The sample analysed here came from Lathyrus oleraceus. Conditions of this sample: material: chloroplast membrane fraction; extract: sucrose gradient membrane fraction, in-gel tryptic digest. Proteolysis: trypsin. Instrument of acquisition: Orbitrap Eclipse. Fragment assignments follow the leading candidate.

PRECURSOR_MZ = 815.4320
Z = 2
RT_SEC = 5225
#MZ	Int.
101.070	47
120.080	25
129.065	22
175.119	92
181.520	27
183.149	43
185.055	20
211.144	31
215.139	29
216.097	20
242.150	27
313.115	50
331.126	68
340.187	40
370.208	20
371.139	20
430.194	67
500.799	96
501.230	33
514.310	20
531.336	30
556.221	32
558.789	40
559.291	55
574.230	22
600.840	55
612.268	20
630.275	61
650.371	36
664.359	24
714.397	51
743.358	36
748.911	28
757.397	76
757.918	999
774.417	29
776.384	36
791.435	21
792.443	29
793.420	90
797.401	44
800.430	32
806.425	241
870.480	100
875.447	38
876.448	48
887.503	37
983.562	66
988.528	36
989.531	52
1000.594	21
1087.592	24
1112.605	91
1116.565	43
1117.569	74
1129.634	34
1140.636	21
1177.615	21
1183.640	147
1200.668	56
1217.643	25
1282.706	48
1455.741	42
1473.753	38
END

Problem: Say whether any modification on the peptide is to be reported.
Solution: The answer is no.

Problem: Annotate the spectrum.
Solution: 175.12 y1 +R, 531.34 y4 +ISR, 774.42 y6 +NE, 887.50 y7 +L, 1000.59 y8 +I, 500.80 y8^2, 1129.63 y9 +E, 1200.67 y10 +A, 600.84 y10^2, 650.37 y11^2 +V, 714.40 y12^2 +Q, 757.92 y13^2 +S, 331.13 b3 +DSQ, 430.19 b4 +V, 501.23 b5 +A, 630.28 b6 +E, 743.36 b7 +I, 1455.74 b13, 514.31 y4-NH3, 757.40 y6-NH3, 870.48 y7-NH3, 983.56 y8-NH3, 1112.61 y9-NH3, 1183.64 y10-NH3, 1282.71 y11-NH3, 748.91 y13-H2O^2, 185.06 b2-H2O, 313.12 b3-H2O, 612.27 b6-H2O, 806.43 prec-H2O^2, 216.10 internal SQ, 101.07 immonium Q

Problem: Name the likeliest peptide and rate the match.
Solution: DSQVAEILNEISRR
ID confidence: confident